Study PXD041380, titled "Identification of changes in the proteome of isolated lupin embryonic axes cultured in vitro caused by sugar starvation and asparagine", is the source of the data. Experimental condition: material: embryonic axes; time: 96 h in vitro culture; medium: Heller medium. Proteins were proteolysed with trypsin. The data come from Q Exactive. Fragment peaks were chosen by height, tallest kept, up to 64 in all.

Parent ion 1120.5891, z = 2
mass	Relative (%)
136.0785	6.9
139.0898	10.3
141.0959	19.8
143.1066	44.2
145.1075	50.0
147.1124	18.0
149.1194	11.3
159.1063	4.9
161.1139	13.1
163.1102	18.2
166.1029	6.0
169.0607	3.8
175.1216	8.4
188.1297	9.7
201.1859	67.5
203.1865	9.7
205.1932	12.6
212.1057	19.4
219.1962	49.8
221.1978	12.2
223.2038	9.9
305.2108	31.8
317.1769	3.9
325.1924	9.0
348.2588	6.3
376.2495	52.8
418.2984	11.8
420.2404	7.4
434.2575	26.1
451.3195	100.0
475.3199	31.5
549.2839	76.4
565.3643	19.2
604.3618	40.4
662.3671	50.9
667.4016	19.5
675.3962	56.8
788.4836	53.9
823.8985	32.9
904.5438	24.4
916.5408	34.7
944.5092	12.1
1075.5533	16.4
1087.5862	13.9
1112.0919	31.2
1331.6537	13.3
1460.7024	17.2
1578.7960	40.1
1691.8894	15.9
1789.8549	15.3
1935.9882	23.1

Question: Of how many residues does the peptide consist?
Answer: Length: 15 residues.

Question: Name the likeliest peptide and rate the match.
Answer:
  [iTRAQ8plex]-Q[Deamidated]DLPNAMNAAEITDK[iTRAQ8plex] (confidence 99%)

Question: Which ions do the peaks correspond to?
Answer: 305.2108 is tag ion | 434.2575 is b1 | 451.3195 is y1 | 549.2839 is b2 | 662.3671 is b3 | 667.4016 is y3 | 944.5092 is b6 | 1075.5533 is b7 | 1112.0919 is precursor-NH3(2+) | 1331.6537 is b10 | 1460.7024 is b11 | 1578.7960 is y12 | 1691.8894 is y13 | 1789.8549 is b14